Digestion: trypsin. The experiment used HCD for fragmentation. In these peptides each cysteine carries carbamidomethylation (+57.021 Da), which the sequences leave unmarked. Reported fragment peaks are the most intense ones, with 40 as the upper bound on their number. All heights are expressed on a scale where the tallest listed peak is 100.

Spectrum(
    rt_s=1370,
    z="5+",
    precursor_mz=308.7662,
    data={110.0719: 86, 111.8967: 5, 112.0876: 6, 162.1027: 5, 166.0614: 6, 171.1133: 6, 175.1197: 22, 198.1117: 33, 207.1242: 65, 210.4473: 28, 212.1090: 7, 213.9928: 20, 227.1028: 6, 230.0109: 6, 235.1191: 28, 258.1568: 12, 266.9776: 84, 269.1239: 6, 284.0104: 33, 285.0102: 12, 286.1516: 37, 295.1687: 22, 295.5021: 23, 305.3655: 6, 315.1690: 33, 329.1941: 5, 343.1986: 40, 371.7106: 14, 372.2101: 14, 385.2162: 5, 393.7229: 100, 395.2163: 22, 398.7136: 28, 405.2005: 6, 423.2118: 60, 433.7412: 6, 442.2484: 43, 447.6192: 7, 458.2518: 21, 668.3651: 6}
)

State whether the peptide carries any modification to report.
None.

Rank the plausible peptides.
1. REHPHPTARPWR	confident, 99%

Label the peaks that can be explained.
175.1197 = y1, 458.2518 = y3, 343.1986 = y5++, 393.7229 = y6++, 442.2484 = y7++, 295.1687 = y7+++, 286.1516 = b2, 423.2118 = b3, 212.1090 = b3++, 668.3651 = y5-NH3, 269.1239 = b2-NH3, 405.2005 = b3-H2O, 258.1568 = a2, 395.2163 = a3, 305.3655 = parent-NH3^5, 207.1242 = int(HP-CO), 235.1191 = int(HP), 329.1941 = int(TAR), 110.0719 = imm H, 112.0876 = imm R-NH3, 295.5021 = y7+++ M+1

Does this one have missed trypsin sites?
The chain stayed uncut after R1, which makes 1.